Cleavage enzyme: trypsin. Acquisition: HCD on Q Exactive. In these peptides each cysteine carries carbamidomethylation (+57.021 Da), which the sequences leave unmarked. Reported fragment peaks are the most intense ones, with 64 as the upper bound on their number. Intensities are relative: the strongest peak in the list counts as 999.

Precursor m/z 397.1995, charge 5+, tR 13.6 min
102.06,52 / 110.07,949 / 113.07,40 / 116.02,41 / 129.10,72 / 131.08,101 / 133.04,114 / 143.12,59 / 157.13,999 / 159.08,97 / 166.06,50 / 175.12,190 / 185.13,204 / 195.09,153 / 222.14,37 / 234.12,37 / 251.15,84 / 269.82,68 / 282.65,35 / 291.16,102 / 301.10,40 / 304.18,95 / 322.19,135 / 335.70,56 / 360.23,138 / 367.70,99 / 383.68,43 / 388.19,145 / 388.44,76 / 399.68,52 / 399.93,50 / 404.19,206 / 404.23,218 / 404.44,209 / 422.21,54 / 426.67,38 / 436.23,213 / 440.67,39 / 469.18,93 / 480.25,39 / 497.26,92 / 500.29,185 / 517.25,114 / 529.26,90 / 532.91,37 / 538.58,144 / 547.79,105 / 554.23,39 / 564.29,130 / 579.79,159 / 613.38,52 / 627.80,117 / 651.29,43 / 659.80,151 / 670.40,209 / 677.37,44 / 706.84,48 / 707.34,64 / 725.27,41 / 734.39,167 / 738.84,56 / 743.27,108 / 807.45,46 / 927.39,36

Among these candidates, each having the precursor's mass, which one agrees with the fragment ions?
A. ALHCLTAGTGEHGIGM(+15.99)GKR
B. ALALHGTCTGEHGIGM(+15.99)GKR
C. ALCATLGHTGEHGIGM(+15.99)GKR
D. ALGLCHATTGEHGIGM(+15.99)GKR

Option: B; peptide: ALALHGTCTGEHGIGM(+15.99)GKR.

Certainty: 99%
Labelled peaks:
mz,ion
102.06,immonium E
110.07,immonium H
131.08,int. GT-CO
133.04,immonium C(cam)
157.13,a_2
159.08,int. GT
175.12,y_1
185.13,b_2
195.09,int. HG
251.15,int. LH
282.65,y_5++
291.16,y_8+++
322.19,int. ALH
335.70,y_7-CH4SO++
360.23,y_3
367.70,y_7++
404.23,y_8-CH4SO++
436.23,y_8++
497.26,y_10-CH4SO++
500.29,y_5-CH4SO
529.26,y_10++
538.58,y_15+++
547.79,y_11-CH4SO++
564.29,y_5
579.79,y_11++
613.38,y_6-CH4SO
627.80,y_12-CH4SO++
651.29,y_12-NH3++
659.80,y_12++
670.40,y_7-CH4SO
677.37,y_6
706.84,y_14-CH4SO++
707.34,y_14-CH4SO++ M+1
734.39,y_7
738.84,y_14++
807.45,y_8-CH4SO